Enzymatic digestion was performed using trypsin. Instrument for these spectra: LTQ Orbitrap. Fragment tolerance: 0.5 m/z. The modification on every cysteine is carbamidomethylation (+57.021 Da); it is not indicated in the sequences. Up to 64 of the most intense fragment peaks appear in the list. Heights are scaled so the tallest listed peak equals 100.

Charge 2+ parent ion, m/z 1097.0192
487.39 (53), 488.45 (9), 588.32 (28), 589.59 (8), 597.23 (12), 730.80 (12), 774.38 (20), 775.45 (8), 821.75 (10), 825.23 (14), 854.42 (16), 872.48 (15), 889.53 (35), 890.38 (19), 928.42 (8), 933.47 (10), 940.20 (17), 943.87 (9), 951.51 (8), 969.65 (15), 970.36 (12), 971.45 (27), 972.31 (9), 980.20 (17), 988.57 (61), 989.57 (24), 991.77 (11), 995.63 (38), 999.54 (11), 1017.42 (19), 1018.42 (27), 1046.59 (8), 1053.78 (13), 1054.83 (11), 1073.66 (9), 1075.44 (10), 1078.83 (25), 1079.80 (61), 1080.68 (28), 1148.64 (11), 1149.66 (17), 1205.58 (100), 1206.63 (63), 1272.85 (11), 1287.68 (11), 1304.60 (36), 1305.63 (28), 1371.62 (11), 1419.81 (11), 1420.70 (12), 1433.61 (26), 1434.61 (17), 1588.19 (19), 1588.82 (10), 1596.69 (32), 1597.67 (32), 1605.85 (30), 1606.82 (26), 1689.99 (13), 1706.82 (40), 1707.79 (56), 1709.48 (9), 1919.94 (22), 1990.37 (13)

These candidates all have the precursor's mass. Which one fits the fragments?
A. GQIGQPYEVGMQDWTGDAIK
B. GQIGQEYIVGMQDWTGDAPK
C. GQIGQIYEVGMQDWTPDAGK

Option C.

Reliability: high, 99%
Marked peaks: y5 (487.39) | y6 (588.32) | y7 (774.38) | y9 (1017.42) | y11 (1205.58) | y12 (1304.60) | y13 (1433.61) | y14 (1596.69) | b6 (597.23) | b9 (988.57) | b13 (1419.81) | b14 (1605.85) | b15 (1706.82) | y9-H2O (999.54) | y18-H2O 2+ (995.63) | b8-NH3 (872.48) | b9-NH3 (971.45) | b12-NH3 (1287.68) | b14-NH3 (1588.82) | b8 or y8 (889.53) | y10 or a11 (1148.64) | y5 M+1 (488.45) | y7 M+1 (775.45) | b9-NH3 M+1 (972.31) | b9 M+1 (989.57) | y11 M+1 (1206.63) | y12 M+1 (1305.63) | b13 M+1 (1420.70) | y13 M+1 (1434.61) | y14 M+1 (1597.67) | b14 M+1 (1606.82)